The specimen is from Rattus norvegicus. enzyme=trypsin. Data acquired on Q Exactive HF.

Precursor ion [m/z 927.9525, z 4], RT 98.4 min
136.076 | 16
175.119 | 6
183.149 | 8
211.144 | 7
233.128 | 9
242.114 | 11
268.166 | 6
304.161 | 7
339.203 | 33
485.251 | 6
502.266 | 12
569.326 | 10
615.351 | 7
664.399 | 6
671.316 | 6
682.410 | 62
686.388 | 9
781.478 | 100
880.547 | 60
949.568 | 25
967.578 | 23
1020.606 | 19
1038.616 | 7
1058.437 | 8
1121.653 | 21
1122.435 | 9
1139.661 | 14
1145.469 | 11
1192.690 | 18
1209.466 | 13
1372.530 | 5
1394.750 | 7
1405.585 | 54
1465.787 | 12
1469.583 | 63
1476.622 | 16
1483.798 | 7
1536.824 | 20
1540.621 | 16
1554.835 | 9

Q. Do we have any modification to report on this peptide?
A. Reportable modification: yes; a TMTpro tag on the N-terminus, carbamidomethylation on C24 and oxidation on M26.

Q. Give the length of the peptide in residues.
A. It contains 31 residues.

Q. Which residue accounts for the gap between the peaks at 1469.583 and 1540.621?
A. Spacing 71.038 -> alanine (A), residue mass 71.037.

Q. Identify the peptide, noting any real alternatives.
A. {"(tmtpro)-YTIVVSATASDAAPLQYLAPYSGC(cam)SM(ox)GEYFR": "99%"}

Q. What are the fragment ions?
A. b4 at 781.478, y12 at 1469.583, b3 at 682.410, b5 at 880.547, y12-CH4SO at 1405.585, int PLQ at 339.203, b6-H2O at 949.568, b6 at 967.578, b8-H2O at 1121.653, b13-H2O at 1536.824, b7-H2O at 1020.606, b9-H2O at 1192.690, imm. Y at 136.076, y13 at 1540.621, y13-CH4SO at 1476.622, b8 at 1139.661, y10 at 1209.466, int PLQY at 502.266, b12-H2O at 1465.787, y10-CH4SO at 1145.469, b2 at 569.326, b13 at 1554.835, int PLQYLA at 686.388, y9 at 1122.435, y9-CH4SO at 1058.437, int PL-CO at 183.149, b11-H2O at 1394.750, b7 at 1038.616, int PL at 211.144, b12 at 1483.798, int PLQYL at 615.351, b3-H2O at 664.399, y5 at 671.316, y3 at 485.251, y1 at 175.119, y11 at 1372.530

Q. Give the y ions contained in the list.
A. y1, y3, y5, y9, y10, y11, y12 and y13.